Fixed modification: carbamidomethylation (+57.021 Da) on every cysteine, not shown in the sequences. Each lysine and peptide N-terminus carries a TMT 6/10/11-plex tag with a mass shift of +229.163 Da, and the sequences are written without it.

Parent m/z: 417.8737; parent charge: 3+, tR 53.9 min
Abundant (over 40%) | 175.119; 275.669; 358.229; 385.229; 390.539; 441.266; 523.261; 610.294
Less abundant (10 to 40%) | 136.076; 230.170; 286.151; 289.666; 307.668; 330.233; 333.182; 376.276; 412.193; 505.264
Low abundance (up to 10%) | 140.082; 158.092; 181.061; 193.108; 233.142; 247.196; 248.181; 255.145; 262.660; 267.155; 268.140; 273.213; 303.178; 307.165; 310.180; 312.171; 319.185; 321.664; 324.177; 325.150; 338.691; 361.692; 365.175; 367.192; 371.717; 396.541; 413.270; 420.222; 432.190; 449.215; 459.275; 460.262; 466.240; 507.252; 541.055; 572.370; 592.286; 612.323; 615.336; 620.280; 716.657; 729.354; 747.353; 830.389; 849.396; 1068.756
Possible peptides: {"QM[Oxidation]HSGYQR": "99%"}
PTMs: oxidation on M2
Formula: C49[13C]4H83N16[15N]O16S
Mass error: -2.9 ppm
Share of listed intensity explained: 50%
Bond coverage: 7 of 7
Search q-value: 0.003
Protein match: RNA-binding protein 14 (RBM14, Q96PK6)
Location: 660-667
Species: Homo sapiens
Observed mass: 1250.599 Da
What each peak is: immonium Y 136.076, y1-NH3+ 158.092, y1+ 175.119, whole tag 230.170, y2-NH3+ 286.151, y2+ 303.178, b3++ 321.664, a1+ 330.233, b1+ 358.229, p-CH4SO+++ 396.541, b2-CH4SO+ 441.266, y3-NH3+ 449.215, y3+ 466.240, b2+ 505.264, y4+ 523.261, y5-H2O+ 592.286, y5+ 610.294, b4+ 729.354, y6+ 747.353, y7-CH4SO+ 830.389

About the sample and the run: Derived from Homo sapiens. Recorded for this sample: material: lung tissue; clinical group: never-smoker lung adenocarcinoma without EGFR or ALK alteration; extract: tryptic peptides, high-pH reversed-phase fraction, global proteome; fraction: 18. Digested with trypsin. Instrument used: Q Exactive. Fragmentation used: HCD.